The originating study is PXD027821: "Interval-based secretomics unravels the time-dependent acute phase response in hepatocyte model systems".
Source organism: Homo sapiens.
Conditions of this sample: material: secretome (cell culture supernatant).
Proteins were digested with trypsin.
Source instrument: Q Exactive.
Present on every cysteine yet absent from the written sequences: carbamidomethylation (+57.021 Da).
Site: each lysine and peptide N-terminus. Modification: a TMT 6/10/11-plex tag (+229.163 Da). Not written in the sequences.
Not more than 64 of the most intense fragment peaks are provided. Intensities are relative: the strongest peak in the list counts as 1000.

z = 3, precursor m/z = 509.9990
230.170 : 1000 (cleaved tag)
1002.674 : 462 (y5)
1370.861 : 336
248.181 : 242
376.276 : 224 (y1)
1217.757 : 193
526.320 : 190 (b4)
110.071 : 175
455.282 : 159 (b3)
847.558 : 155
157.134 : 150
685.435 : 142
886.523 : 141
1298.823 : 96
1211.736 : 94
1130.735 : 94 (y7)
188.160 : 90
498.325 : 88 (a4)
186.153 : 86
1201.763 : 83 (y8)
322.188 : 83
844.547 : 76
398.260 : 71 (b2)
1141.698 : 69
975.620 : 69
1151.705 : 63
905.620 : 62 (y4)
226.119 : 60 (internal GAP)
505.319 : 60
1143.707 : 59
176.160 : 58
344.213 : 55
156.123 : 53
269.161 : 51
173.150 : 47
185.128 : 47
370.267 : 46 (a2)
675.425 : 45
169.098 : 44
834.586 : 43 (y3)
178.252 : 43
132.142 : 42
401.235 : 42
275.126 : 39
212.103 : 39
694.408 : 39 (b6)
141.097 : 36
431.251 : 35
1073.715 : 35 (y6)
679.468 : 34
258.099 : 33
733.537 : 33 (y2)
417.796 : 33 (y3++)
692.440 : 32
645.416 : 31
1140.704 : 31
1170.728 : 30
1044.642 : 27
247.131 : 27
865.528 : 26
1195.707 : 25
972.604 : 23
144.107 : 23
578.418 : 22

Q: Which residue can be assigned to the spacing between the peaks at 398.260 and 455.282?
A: Delta = 57.022; match: glycine (G) (residue mass 57.021).

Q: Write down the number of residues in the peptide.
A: 9 residues long.

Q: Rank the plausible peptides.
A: PAGAPATKK 0.99

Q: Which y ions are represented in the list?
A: y1, y2, y3, y4, y5, y6, y7 and y8.

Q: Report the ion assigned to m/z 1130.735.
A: At m/z 1130.735: y7, corresponding to the last 7 residues (GAPATKK), charge 1+.